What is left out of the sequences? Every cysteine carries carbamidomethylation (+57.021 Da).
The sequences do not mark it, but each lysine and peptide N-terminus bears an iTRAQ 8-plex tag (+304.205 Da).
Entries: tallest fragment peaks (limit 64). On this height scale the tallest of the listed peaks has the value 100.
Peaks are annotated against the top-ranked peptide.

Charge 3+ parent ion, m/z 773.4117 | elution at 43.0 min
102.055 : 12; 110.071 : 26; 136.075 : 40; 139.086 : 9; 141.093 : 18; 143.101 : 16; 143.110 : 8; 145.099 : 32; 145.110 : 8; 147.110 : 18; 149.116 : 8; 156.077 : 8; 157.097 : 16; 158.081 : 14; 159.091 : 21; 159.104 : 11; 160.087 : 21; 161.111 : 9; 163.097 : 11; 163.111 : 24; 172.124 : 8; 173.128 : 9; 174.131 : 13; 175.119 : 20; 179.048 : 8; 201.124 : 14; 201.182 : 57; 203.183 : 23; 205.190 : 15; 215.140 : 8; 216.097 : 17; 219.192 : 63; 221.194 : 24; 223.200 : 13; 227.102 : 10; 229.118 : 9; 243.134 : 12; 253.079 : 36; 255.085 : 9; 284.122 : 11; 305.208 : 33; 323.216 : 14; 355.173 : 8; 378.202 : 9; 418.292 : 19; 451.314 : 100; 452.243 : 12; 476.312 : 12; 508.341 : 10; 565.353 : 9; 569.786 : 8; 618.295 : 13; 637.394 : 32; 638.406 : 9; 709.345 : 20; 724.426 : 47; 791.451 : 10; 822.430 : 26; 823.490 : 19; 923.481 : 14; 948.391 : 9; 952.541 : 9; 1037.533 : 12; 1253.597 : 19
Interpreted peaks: 451.314 -> y1 +K | 637.394 -> y2 +W | 724.426 -> y3 +S | 823.490 -> y4 +V | 952.541 -> y5 +E | 452.243 -> b1 +M[Oxidation] | 709.345 -> b3 +EQ | 822.430 -> b4 +L | 923.481 -> b5 +T | 1037.533 -> b6 +N | 1253.597 -> b8 +TD | 102.055 -> E immonium | 159.091 -> W immonium
Likeliest peptide: M[Oxidation]EQLTNTDLEVSWK
Confidence in the match: 99%
PTMs: oxidation on M1; Molecular formula: C87[13C]14H164N24[15N]2O33S; Theoretical neutral mass: 2317.2085 Da; Error: +2.0 ppm; Intensity explained: 29%; Bond coverage: 11 of 13; Protein match: Fibronectin type-III domain-containing protein (C7M84_009145, A0A3R7PHX2); Protein's organism: Penaeus vannamei; Stretches of unproven order: E2-Q3, T7-D8

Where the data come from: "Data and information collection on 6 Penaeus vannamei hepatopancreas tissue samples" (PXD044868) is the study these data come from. Species sampled: Penaeus vannamei. The sample was digested using trypsin. For these measurements the instrument was Q Exactive HF.